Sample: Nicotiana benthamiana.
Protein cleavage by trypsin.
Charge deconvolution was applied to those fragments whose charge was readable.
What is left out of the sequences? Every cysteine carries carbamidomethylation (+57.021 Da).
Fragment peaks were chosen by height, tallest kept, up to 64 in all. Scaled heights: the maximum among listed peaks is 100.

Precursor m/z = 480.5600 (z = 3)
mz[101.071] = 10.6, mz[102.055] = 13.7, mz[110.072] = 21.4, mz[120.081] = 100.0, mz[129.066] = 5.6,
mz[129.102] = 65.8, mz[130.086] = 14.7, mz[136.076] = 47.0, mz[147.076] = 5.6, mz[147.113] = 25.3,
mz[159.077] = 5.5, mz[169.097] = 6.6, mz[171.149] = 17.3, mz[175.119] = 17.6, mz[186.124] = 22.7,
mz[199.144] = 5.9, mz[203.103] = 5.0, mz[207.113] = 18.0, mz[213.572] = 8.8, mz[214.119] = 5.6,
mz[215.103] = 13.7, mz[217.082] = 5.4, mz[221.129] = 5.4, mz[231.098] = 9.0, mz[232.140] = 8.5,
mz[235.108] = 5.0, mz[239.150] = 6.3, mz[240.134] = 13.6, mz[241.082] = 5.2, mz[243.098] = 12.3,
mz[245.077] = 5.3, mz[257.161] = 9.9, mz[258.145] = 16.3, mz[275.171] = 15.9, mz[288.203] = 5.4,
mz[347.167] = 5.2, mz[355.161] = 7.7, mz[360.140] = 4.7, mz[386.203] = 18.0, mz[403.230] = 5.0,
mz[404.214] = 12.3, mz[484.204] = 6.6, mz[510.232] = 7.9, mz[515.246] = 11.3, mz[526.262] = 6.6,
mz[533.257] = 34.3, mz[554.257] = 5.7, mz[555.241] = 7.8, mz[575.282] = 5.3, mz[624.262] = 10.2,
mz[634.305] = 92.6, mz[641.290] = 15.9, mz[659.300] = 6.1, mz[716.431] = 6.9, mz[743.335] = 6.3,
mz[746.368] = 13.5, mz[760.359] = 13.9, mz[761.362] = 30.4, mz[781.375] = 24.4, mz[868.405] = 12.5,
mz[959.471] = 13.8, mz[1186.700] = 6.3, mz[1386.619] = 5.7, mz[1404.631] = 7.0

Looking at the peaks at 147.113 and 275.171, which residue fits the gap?
The spacing comes out at 128.058. That corresponds to glutamine (Q), residue mass 128.059.

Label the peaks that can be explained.
a1+: 101.071
imm(E): 102.055
b2-H2O++: 120.081
y1-H2O+: 129.102
y1-NH3+: 130.086
y1+: 147.113
internal AS: 159.077
internal TE-CO: 203.103
internal SF-CO: 207.113
internal DE-CO: 217.082
internal TE: 231.098
internal SF: 235.108
b2-H2O+: 239.150
b2-NH3+: 240.134
internal DE: 245.077
b2+: 257.161
y2-NH3+: 258.145
y2+: 275.171
b3-NH3+: 355.161
internal TEE: 360.140
y3-H2O+: 386.203
y3+: 404.214
b4-NH3+: 484.204
y4-H2O+: 515.246
y4+: 533.257
b5-H2O+: 554.257
b5-NH3+: 555.241
y5+: 634.305
b6-H2O+: 641.290
b6+: 659.300
y6+: 781.375
y7+: 868.405

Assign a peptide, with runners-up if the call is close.
QKDEASFTEEQK (0.99)

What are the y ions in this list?
y1, y2, y3, y4, y5, y6 and y7.